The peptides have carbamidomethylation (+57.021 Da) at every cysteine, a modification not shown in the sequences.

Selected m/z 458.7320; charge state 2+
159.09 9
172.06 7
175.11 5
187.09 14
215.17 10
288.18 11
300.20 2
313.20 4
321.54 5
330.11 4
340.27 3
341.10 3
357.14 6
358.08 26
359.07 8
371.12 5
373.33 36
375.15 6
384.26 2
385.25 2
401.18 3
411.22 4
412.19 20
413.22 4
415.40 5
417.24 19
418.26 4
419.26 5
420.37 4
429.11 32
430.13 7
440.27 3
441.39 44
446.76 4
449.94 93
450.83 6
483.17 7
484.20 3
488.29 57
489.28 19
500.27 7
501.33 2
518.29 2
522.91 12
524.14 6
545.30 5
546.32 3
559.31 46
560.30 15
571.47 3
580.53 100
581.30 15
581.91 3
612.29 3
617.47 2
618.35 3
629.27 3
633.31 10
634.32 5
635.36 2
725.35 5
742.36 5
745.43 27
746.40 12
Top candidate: GNWAAEIR (99%)
Chemical formula: C40H61N13O12
Bond coverage: 6 of 7
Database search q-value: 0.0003
Protein's organism: Chlamydomonas reinhardtii
Observed mass: 915.449 Da
Residues the ladder does not order: G1-N2
Marked peaks: immonium W = 159.09, b2 = 172.06, y1 = 175.11, y2 = 288.18, a3 = 330.11, b3-NH3 = 341.10, b3 = 358.08, b3 M+1 = 359.07, y6²⁺ = 373.33, a4 = 401.18, b4-H2O = 411.22, b4-NH3 = 412.19, b4-NH3 M+1 = 413.22, y3 = 417.24, y3 M+1 = 418.26, b4 = 429.11, b4 M+1 = 430.13, precursor-H2O²⁺ = 449.94, b5-NH3 = 483.17, b5-NH3 M+1 = 484.20, y4 = 488.29, y4 M+1 = 489.28, b5 = 500.27, b5 M+1 = 501.33, y5 = 559.31, y5 M+1 = 560.30, b6-NH3 = 612.29, b6 = 629.27, b7-NH3 = 725.35, b7 = 742.36, y6 = 745.43, y6 M+1 = 746.40

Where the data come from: Species: Chlamydomonas reinhardtii. Conditions of this sample: run type: fraction series; strain: UTEX 2337 (cell wall-less); material: whole cells; extract: nuclear extract (CelLytic PN kit); method: size exclusion fractionation (BioSep-SEC-s4000), Orbitrap Fusion; fraction: 34. Protein cleavage by trypsin. Fragments were measured at unit resolution, so match them within 0.5 m/z.